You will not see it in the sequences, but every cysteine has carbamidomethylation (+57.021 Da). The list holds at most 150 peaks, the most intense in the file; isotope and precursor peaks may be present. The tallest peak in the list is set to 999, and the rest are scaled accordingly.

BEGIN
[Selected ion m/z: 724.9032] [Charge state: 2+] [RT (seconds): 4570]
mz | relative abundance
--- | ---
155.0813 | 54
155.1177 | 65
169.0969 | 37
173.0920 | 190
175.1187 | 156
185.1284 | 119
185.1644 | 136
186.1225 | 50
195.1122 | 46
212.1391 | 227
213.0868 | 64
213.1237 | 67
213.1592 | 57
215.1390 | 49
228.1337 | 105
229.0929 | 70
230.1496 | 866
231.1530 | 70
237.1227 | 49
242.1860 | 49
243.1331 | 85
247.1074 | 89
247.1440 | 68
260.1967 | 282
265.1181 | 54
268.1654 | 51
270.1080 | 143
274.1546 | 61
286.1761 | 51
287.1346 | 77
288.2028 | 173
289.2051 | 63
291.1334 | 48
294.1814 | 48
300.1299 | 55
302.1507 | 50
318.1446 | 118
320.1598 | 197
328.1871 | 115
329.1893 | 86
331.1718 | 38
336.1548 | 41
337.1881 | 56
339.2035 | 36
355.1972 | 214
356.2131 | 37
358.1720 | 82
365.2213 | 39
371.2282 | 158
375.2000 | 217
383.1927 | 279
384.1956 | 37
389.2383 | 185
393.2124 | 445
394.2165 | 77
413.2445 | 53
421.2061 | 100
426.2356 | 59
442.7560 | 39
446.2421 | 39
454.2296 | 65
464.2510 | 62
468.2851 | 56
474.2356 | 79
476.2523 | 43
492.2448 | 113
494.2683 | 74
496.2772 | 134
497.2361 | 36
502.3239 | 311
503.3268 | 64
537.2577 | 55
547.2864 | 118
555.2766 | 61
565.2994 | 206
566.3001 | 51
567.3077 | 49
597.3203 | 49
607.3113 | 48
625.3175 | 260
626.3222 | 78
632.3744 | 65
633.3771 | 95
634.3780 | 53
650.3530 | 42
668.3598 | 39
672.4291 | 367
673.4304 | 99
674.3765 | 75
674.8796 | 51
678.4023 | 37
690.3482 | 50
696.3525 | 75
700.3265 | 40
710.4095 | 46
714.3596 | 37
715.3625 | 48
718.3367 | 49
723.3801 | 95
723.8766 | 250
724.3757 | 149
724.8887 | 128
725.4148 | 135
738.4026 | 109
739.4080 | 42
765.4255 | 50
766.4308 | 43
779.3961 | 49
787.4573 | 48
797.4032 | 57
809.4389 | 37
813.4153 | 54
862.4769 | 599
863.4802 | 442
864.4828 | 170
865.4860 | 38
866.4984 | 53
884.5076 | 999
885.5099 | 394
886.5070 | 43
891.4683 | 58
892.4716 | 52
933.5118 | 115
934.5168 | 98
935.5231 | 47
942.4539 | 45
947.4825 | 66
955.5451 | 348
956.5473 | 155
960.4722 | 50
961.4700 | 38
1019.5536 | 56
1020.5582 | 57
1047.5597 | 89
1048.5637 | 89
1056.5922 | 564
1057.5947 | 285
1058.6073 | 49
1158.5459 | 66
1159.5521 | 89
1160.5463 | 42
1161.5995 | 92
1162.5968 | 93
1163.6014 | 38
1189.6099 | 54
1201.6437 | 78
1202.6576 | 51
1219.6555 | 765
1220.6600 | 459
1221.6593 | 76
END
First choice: TKYTAPDGIIELK
Conf.: firm
Competing matches: none
Mods: none
Formula: C66H109N15O21
Calculated mass: 1447.7922 Da
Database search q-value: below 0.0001
Protein: Aminotransferase (aspC-2, Q5LTZ6)
Organism: Ruegeria pomeroyi
Residues the ladder does not order: G8-I9, L12-K13
Fragment ions:
* 155.0813 = TA-H2O internal
* 169.0969 = AP internal
* 173.0920 = TA internal
* 212.1391 = b2-H2O
* 213.0868 = PD internal
* 213.1237 = b2-NH3
* 215.1390 = IE-CO internal
* 230.1496 = b2
* 231.1530 = b2+i
* 237.1227 = YT-CO internal
* 242.1860 = y2-H2O
* 243.1331 = IE internal
* 247.1074 = YT-H2O internal
* 260.1967 = y2
* 265.1181 = YT internal
* 270.1080 = PDG internal
* 318.1446 = YTA-H2O internal
* 336.1548 = YTA internal
* 365.2213 = a3
* 371.2282 = y3-H2O
* 375.2000 = b3-H2O
* 383.1927 = PDGI internal
* 384.1956 = PDGI internal+i
* 389.2383 = y3
* 393.2124 = b3
* 394.2165 = b3+i
* 442.7560 = y8²⁺
* 464.2510 = KYTA internal
* 476.2523 = b4-H2O
* 496.2772 = PDGII internal
* 502.3239 = y4
* 503.3268 = y4+i
* 547.2864 = b5-H2O
* 565.2994 = b5
* 566.3001 = b5+i
* 625.3175 = PDGIIE internal
* 626.3222 = PDGIIE internal+i
* 672.4291 = y6
* 673.4304 = y6+i
* 674.3765 = y12²⁺
* 674.8796 = y12²⁺+i
* 787.4573 = y7
* 866.4984 = y8-H2O
* 884.5076 = y8
* 885.5099 = y8+i
* 886.5070 = y8+2i
* 947.4825 = b9
* 955.5451 = y9
* 956.5473 = y9+i
* 1056.5922 = y10
* 1057.5947 = y10+i
* 1058.6073 = y10+2i
* 1189.6099 = b11
* 1201.6437 = y11-H2O
* 1202.6576 = y11-H2O+i
* 1219.6555 = y11
* 1220.6600 = y11+i
* 1221.6593 = y11+2i

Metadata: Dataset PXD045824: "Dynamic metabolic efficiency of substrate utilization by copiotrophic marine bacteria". Organisms in this study: Alteromonas macleodii and Ruegeria pomeroyi DSS-3. The sample: strain: DSS-3; material: cells; medium: glucose + acetate. Digestion of the proteins employed trypsin. Instrument of acquisition: Orbitrap Fusion.